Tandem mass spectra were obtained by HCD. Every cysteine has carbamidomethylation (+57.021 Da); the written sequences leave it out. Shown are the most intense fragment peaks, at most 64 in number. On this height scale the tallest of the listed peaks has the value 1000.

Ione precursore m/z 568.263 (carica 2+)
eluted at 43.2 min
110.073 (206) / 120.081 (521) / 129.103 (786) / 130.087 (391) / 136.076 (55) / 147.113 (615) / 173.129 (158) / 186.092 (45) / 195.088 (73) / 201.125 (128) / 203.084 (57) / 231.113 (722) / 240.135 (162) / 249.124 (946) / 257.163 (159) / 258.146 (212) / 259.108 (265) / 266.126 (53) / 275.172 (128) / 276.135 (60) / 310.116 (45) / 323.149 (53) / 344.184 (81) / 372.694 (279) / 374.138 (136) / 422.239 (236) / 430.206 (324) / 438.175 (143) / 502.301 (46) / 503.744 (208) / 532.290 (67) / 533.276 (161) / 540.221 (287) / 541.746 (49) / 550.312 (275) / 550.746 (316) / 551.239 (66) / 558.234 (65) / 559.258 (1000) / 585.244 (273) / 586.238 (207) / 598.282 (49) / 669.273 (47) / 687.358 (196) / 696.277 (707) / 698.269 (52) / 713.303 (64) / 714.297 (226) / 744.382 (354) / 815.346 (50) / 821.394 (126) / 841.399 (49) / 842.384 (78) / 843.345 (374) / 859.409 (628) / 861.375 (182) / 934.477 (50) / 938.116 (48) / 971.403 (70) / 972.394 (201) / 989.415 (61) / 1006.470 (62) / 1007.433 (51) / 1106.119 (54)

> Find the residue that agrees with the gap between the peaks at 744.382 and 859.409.
Observed difference: 115.027. Matching residue: aspartate (D). Residue mass: 115.027.

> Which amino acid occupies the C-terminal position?
Lysine (K)

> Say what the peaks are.
H immonium at 110.073, F immonium at 120.081, y1-18 at 129.103, y1-17 at 130.087, y1 at 147.113, internal GH at 195.088, a2 at 249.124, y2-18 at 257.163, y2-17 at 258.146, b2-18 at 259.108, internal HQ at 266.126, y2 at 275.172, internal QF at 276.135, internal DGH at 310.116, internal GHQ at 323.149, y5(2+) at 344.184, y6(2+) at 372.694, b3-18 at 374.138, y3 at 422.239, y7(2+) at 430.206, internal DGHQ at 438.175, y8(2+) at 503.744, y4-18 at 532.290, y4-17 at 533.276, precursor-18(2+) at 559.258, y5 at 687.358, b6-18 at 696.277, b6 at 714.297, y6 at 744.382, y7-18 at 841.399, y7-17 at 842.384, b7-18 at 843.345, y7 at 859.409, b8-18 at 971.403, b8-17 at 972.394, b8 at 989.415, y8 at 1006.470

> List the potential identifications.
EFDGHQFQK
Confidence in the match: secure
Other candidates: none

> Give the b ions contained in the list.
b6 and b8.